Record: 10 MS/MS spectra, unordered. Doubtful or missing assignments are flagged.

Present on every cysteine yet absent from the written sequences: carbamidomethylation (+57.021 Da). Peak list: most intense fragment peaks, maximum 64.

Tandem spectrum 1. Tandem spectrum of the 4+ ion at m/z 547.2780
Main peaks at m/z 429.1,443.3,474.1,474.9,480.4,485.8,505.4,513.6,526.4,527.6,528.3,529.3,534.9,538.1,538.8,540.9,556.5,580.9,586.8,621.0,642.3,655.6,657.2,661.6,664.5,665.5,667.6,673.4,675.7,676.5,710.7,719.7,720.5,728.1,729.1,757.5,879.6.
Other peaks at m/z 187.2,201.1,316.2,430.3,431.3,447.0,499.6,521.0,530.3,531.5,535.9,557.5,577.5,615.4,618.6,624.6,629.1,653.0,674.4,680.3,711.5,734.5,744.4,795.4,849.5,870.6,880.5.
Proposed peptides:
  SVEIPFWSEGPYGPEHVKK, 0.99
Modifications: none | Formula: C103H148N24O29 | Calculated mass: 2185.0844 Da | Bond coverage: 10 of 18 | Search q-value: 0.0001
What each peak is: y9²⁺ (527.6) | y10²⁺ (556.5) | y11²⁺ (621.0) | y12²⁺ (664.5) | y13²⁺ (757.5) | y13³⁺ (505.4) | y15²⁺ (879.6) | y15³⁺ (586.8) | y16³⁺ (624.6) | y17³⁺ (667.6) | b2 (187.2) | b3 (316.2) | b4 (429.1) | b5 (526.4) | b6 (673.4) | b11²⁺ (615.4) | b9-H2O²⁺ (529.3) | b4 M+1 (430.3) | b6 M+1 (674.4)

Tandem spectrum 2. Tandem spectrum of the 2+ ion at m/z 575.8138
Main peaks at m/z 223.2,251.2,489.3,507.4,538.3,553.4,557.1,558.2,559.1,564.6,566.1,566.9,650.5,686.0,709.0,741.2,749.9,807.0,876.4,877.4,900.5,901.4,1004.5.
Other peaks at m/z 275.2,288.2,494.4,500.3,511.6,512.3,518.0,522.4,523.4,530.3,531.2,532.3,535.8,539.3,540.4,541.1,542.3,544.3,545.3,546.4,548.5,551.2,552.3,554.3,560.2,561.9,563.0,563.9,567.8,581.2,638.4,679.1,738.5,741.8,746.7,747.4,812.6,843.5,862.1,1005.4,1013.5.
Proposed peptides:
  HIGPNEVEKK, 0.99
Modifications: none | Formula: C50H83N15O16 | Calculated mass: 1149.6142 Da | Bond coverage: 6 of 9 | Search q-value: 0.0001
What each peak is: y2 (275.2) | y7 (843.5) | y8 (900.5) | y9 (1013.5) | y9²⁺ (507.4) | b2 (251.2) | b7 (747.4) | b8 (876.4) | b9 (1004.5) | a2 (223.2) | prec-H2O²⁺ (566.9) | b8 M+1 (877.4) | y8 M+1 (901.4) | b9 M+1 (1005.4)

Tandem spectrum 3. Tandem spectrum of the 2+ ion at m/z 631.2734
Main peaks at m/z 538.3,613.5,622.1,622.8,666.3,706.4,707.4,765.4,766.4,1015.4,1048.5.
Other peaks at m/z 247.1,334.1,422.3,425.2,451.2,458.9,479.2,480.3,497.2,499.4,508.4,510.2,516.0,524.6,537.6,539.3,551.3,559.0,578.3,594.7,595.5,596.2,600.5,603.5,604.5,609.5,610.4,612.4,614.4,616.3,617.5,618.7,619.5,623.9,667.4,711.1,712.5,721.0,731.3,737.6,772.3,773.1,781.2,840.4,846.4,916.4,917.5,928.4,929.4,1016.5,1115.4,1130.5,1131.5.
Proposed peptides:
  MDSYVDEFQK, 0.99
Modifications: none | Formula: C55H80N12O20S | Calculated mass: 1260.5333 Da | Bond coverage: 8 of 9 | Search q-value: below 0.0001
What each peak is: y3 (422.3) | y4 (551.3) | y5 (666.3) | y6 (765.4) | y7 (928.4) | y8 (1015.4) | y9 (1130.5) | b2 (247.1) | b3 (334.1) | b4 (497.2) | b5 (596.2) | b7 (840.4) | b9 (1115.4) | b4-H2O (479.2) | prec-H2O²⁺ (622.1) | b4-H2O M+1 (480.3) | y5 M+1 (667.4) | y6 M+1 (766.4) | y7 M+1 (929.4) | y8 M+1 (1016.5) | y9 M+1 (1131.5)

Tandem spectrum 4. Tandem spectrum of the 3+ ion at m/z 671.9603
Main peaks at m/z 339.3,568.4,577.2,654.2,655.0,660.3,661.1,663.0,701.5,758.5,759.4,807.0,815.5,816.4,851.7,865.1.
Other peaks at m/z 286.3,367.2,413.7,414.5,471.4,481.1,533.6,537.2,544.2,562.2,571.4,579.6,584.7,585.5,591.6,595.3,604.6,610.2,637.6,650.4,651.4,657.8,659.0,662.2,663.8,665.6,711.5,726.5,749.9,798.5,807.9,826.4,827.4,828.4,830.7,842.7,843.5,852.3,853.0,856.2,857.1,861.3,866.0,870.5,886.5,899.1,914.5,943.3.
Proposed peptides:
  EGVVNNSNQMDDFCKEK, 0.99
Modifications: only the fixed ones | Formula: C81H128N24O32S2 | Calculated mass: 2012.8568 Da | Bond coverage: 6 of 16 | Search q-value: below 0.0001
What each peak is: y6 (826.4) | y10²⁺ (657.8) | y11²⁺ (701.5) | y12²⁺ (758.5) | y13²⁺ (815.5) | y14²⁺ (865.1) | y14³⁺ (577.2) | b3 (286.3) | b4-H2O (367.2)

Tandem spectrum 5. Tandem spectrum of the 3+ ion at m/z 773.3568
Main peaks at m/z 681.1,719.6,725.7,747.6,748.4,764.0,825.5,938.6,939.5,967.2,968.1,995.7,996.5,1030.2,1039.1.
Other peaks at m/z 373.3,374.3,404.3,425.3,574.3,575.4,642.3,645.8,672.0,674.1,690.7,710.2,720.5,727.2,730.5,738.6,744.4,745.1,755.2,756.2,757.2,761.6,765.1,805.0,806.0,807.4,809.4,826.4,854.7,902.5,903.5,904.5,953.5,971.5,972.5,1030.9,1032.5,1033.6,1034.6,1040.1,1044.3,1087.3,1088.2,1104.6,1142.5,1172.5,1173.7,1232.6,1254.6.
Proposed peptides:
  SGPSGGPAVDPATHDYAAYDEIK, 0.99
Modifications: none | Formula: C101H148N26O37 | Calculated mass: 2317.0499 Da | Bond coverage: 10 of 22 | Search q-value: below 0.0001
What each peak is: y7 (809.4) | y8 (972.5) | y13²⁺ (747.6) | y14²⁺ (805.0) | y17²⁺ (938.6) | y18²⁺ (967.2) | y19²⁺ (995.7) | y20²⁺ (1039.1) | y21³⁺ (725.7) | y22³⁺ (744.4) | b9 (710.2) | b10 (825.5) | b6-H2O (425.3) | b10-H2O (807.4) | b21²⁺ or y20-H2O²⁺ (1030.2)

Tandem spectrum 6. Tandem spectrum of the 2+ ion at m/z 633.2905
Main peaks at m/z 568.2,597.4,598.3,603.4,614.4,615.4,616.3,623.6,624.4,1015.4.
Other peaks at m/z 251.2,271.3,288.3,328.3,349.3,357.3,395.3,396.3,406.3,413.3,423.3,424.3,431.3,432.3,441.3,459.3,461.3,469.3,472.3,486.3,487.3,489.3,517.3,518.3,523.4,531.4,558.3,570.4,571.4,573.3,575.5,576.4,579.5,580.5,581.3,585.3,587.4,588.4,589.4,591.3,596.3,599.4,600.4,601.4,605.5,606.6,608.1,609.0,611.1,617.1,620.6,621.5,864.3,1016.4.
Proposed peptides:
  HLSQAMYQCK, 0.60
What each peak is: y4 (598.3) | y8 (1015.4) | b2 (251.2) | prec-H2O²⁺ (624.4) | y4 M+1 (599.4) | y8 M+1 (1016.4)

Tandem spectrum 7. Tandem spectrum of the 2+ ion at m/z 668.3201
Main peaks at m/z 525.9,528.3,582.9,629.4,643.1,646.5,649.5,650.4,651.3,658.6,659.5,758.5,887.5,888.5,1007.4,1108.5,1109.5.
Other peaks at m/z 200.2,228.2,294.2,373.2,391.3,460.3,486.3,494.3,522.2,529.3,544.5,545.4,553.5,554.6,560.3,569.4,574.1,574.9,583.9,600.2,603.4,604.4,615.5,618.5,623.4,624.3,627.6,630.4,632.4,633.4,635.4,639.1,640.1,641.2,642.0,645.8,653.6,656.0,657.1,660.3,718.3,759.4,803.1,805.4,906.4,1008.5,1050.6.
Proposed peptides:
  NITTTDTESPEK, 0.99
Modifications: none | Formula: C54H90N14O25 | Calculated mass: 1334.6202 Da | Bond coverage: 7 of 11 | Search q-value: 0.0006 | Source protein: Mitochondria-eating protein C-terminal domain-containing protein (CGI_10002332, K1PU25) | Protein's organism: Magallana gigas
What each peak is: y3 (373.2) | y4 (460.3) | y7 (805.4) | y8 (906.4) | y9 (1007.4) | y10 (1108.5) | b2 (228.2) | b6 (646.5) | b6-NH3 (629.4) | a2 (200.2) | prec-H2O²⁺ (659.5) | b6-NH3 M+1 (630.4) | y9 M+1 (1008.5) | y10 M+1 (1109.5)

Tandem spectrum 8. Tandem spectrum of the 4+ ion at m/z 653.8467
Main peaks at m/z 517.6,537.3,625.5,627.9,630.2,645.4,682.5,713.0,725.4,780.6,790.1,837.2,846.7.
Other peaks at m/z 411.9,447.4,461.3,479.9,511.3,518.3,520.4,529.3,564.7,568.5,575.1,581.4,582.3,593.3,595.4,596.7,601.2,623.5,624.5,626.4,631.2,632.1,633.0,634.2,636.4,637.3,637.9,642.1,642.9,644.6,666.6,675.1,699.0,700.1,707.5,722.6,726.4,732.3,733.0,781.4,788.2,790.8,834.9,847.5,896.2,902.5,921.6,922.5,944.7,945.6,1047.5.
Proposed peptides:
  ERPSPSAPVIDDVGNVHVIIPMNR, 0.90
Modifications: none | Formula: C113H186N34O35S | Calculated mass: 2611.3541 Da | Bond coverage: 7 of 23 | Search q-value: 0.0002
What each peak is: y5 (630.2) | y11²⁺ (625.5) | y12²⁺ (675.1) | y14²⁺ (790.1) | y15²⁺ (846.7) | y15³⁺ (564.7) | y16²⁺ (896.2) | y17²⁺ (944.7) | b7 (725.4) | b9 (921.6) | b12²⁺ (633.0) | b13²⁺ (682.5) | b6-H2O (636.4) | y5 M+1 (631.2) | b9 M+1 (922.5)

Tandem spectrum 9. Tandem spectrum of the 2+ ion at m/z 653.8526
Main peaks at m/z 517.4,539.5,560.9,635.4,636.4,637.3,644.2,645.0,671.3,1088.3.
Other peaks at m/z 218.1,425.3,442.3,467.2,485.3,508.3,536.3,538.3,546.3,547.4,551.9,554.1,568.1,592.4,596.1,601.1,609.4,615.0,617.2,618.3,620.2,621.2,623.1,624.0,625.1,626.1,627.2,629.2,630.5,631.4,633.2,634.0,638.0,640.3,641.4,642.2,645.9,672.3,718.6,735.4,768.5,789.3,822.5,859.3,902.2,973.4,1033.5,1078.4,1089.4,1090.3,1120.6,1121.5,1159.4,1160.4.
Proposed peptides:
  SVSPNSVPPPPTK, 0.99
Modifications: none | Formula: C58H95N15O19 | Calculated mass: 1305.6929 Da | Bond coverage: 7 of 12 | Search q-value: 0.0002
What each peak is: y4 (442.3) | y5 (539.5) | y6 (636.4) | y7 (735.4) | y8 (822.5) | y10 (1033.5) | y10²⁺ (517.4) | y11 (1120.6) | y11²⁺ (560.9) | b5 (485.3) | b7 (671.3) | b8 (768.5) | y4-NH3 (425.3) | y6-H2O (618.3) | b5-H2O (467.2) | prec-H2O²⁺ (645.0) | y6 M+1 (637.3) | b7 M+1 (672.3) | y11 M+1 (1121.5)

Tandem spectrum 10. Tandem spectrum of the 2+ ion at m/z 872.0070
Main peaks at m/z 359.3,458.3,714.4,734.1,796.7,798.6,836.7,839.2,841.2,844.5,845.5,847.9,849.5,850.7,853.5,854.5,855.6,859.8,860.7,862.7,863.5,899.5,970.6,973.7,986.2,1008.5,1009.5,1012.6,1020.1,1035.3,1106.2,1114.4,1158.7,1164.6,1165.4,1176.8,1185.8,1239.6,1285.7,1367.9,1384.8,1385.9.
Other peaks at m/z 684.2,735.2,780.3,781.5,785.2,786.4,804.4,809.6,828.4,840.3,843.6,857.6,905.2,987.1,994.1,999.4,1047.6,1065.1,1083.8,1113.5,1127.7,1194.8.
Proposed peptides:
  ILNYGGIITNILVPDK, 0.90
Modifications: none | Formula: C81H135N19O23 | Calculated mass: 1741.9978 Da | Bond coverage: 6 of 15 | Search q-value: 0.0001
What each peak is: y3 (359.3) | y4 (458.3) | y7 (798.6) | y8 (899.5) | y9 (1012.6) | y12 (1239.6) | b8 (844.5) | b12 (1285.7) | b13 (1384.8) | y7-H2O (780.3) | y11-H2O (1164.6) | b7-NH3 (714.4) | b13-NH3 (1367.9) | y11-H2O M+1 (1165.4) | b13 M+1 (1385.9)

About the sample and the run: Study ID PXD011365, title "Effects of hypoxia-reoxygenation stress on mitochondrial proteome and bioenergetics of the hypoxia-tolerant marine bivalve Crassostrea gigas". The sample originates from Magallana gigas. Gill mitochondria isolated; total proteins separated by 1D PAGE and in-gel trypsin digested (LTQ Orbitrap Classic), or phosphoproteins enriched with Pro-Q Diamond, short 1D PAGE cleanup, in-gel digestion, StageTips; C18 nanoLC, data-dependent CID MS/MS on LTQ Orbitrap Velos. Digested with trypsin. Low-resolution MS/MS; allow 0.5 m/z on fragment masses.